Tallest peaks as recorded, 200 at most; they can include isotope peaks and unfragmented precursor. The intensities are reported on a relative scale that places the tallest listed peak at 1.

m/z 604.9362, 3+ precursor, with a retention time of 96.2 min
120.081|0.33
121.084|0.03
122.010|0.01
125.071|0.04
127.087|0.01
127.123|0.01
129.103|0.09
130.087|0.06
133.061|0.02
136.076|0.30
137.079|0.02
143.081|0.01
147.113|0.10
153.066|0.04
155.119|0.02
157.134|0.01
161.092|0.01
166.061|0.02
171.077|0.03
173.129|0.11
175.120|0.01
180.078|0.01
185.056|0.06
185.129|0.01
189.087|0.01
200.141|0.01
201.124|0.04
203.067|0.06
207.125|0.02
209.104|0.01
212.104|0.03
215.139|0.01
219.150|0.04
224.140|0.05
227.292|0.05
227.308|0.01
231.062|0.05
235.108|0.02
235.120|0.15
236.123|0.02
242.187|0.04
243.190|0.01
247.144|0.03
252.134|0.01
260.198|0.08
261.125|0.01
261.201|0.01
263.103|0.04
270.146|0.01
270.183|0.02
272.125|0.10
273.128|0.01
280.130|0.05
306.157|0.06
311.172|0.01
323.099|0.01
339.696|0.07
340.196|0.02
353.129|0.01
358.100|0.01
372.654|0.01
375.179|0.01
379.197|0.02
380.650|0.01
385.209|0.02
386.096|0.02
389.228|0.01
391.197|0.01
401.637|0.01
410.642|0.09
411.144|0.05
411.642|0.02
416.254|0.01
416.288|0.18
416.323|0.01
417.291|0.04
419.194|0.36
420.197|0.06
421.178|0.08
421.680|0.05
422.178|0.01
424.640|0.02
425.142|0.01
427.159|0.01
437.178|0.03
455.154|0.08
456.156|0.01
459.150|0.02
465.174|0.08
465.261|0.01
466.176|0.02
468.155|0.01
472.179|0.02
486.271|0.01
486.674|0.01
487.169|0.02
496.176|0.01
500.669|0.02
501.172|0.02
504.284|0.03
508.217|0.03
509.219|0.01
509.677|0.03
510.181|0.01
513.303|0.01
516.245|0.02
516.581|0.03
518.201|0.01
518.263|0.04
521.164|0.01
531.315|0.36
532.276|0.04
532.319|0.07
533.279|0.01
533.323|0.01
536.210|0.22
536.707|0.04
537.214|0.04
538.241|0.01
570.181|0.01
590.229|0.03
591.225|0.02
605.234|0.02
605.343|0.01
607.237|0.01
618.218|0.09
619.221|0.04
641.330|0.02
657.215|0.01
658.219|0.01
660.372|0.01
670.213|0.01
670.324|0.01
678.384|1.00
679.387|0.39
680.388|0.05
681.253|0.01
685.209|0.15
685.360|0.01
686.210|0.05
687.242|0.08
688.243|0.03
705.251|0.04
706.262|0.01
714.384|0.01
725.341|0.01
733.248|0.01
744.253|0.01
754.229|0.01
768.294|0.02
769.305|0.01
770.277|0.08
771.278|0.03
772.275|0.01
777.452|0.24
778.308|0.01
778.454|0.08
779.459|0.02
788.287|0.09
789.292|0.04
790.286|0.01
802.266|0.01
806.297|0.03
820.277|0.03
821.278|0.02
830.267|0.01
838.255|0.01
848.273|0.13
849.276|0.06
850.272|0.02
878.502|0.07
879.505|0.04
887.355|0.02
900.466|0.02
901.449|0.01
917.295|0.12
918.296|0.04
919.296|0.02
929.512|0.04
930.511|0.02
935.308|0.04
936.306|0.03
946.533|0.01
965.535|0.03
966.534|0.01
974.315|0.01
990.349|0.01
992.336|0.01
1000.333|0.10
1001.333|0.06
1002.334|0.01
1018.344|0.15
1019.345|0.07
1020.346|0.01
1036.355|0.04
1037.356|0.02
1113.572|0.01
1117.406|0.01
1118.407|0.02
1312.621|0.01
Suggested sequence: DDPHAC(mmts)YSTVFDK(fo)LK
Confidence: probable
Other candidates: none close
Mods: methylthio (MMTS) blocking on C6 and formylation on K13
Calculated mass: 1811.7859 Da
Explained intensity: 76%
Bond coverage: 12 of 14
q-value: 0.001
Protein match: Albumin (ALB, P02769)
Location: 387-401
Measured neutral mass: 1811.787 Da
Order not shown by the fragments: P3-H4
Ion assignments:
120.081	F immonium
121.084	F immonium 13C
129.103	y_1-H2O
130.087	y_1-NH3
136.076	Y immonium
137.079	Y immonium 13C
147.113	y_1
161.092	int. ST-CO
171.077	int. ST-H2O
173.129	int. TV-CO
189.087	int. ST
201.124	int. TV
203.067	a_2
207.125	int. PH-CO
209.104	int. HA
219.150	int. VF-CO
231.062	b_2
235.108	int. FD-CO
235.120	int. PH
236.123	int. PH 13C
242.187	y_2-H2O
243.190	y_2-H2O 13C
247.144	int. VF
260.198	y_2
261.201	y_2 13C
263.103	int. FD
270.183	int. K(fo)L
272.125	int. DK(fo)
273.128	int. DK(fo) 13C
306.157	int. PHA
339.696	y_5++
340.196	y_5++ 13C
358.100	int. HAC(mmts)
385.209	int. DK(fo)L
389.228	y_6++
416.288	y_3
417.291	y_3 13C
419.194	int. FDK(fo)
420.197	int. FDK(fo) 13C
424.640	b_7++
425.142	b_7++ 13C
437.178	a_4
455.154	int. PHAC(mmts)
456.156	int. PHAC(mmts) 13C
459.150	b_8-H2O++
465.174	b_4
466.176	b_4 13C
468.155	b_8++
508.217	a_5
509.219	a_5 13C
509.677	b_9-H2O++
510.181	b_9-H2O++ 13C
513.303	y_4-H2O
518.201	b_5-H2O
518.263	int. VFDK(fo)
521.164	int. HAC(mmts)Y
531.315	y_4
532.276	int. FDK(fo)L
532.319	y_4 13C
533.279	int. FDK(fo)L 13C
533.323	y_4 13C2
536.210	b_5
537.214	b_5 13C
618.218	int. PHAC(mmts)Y
619.221	int. PHAC(mmts)Y 13C
657.215	a_6
658.219	a_6 13C
660.372	y_5-H2O
678.384	y_5
679.387	y_5 13C
680.388	y_5 13C2
685.209	b_6
686.210	b_6 13C
705.251	int. PHAC(mmts)YS
777.452	y_6
778.454	y_6 13C
779.459	y_6 13C2
820.277	a_7
821.278	a_7 13C
830.267	b_7-H2O
848.273	b_7
849.276	b_7 13C
850.272	b_7 13C2
878.502	y_7
879.505	y_7 13C
917.295	b_8-H2O
918.296	b_8-H2O 13C
919.296	b_8-H2O 13C2
935.308	b_8
936.306	b_8 13C
965.535	y_8
966.534	y_8 13C
1018.344	b_9-H2O
1019.345	b_9-H2O 13C
1020.346	b_9-H2O 13C2
1036.355	b_9
1037.356	b_9 13C
1117.406	b_10-H2O

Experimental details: Species: Arabidopsis thaliana. Peptides were produced with trypsin as the protease. Data were collected with HCD fragmentation on Orbitrap Exploris 480.